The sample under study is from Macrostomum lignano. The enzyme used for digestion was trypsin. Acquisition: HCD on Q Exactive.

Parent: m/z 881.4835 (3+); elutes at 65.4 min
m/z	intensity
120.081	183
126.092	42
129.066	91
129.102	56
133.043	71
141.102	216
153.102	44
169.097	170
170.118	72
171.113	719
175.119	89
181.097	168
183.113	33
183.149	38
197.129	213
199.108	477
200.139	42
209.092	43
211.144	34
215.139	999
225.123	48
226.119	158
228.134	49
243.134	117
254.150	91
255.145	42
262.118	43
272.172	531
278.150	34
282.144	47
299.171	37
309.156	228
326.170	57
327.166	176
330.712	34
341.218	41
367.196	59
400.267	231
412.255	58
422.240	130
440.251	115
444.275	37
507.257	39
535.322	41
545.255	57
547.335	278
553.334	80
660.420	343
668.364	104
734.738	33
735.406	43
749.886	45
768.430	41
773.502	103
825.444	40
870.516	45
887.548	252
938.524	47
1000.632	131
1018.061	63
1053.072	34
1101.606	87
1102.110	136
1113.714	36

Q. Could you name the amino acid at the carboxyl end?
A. Residue: arginine (R).

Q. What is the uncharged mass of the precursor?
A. 2641.429 Da, i.e. (m/z − 1.00728) × 3.

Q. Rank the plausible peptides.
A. EIPTPAGTILDFNC(cam)LLNIIFKPR
How sure: 99%

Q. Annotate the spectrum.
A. 175.119 (y1); 272.172 (y2); 400.267 (y3); 547.335 (y4); 660.420 (y5); 330.712 (y5²⁺); 773.502 (y6); 887.548 (y7); 444.275 (y7²⁺); 1000.632 (y8); 1113.714 (y9); 825.444 (y13²⁺); 938.524 (y15²⁺); 1053.072 (y18²⁺); 1101.606 (y19²⁺); 243.134 (b2); 255.145 (y2-NH3); 870.516 (y7-NH3); 225.123 (b2-H2O); 215.139 (a2); 129.066 (internal AG); 141.102 (internal PA-CO); 169.097 (internal PA); 171.113 (internal PT-CO); 181.097 (internal PT-H2O); 183.149 (internal IP-CO); 199.108 (internal PT); 200.139 (internal LN-CO); 211.144 (internal IP); 226.119 (internal PAG); 228.134 (internal LN); 262.118 (internal FN); 327.166 (internal TPAG); 341.218 (internal LLN); 367.196 (internal PTPA); 440.251 (internal PAGTI); 553.334 (internal PAGTIL); 120.081 (imm(F)); 133.043 (imm(C(cam))); 1102.110 (y19²⁺ isotope)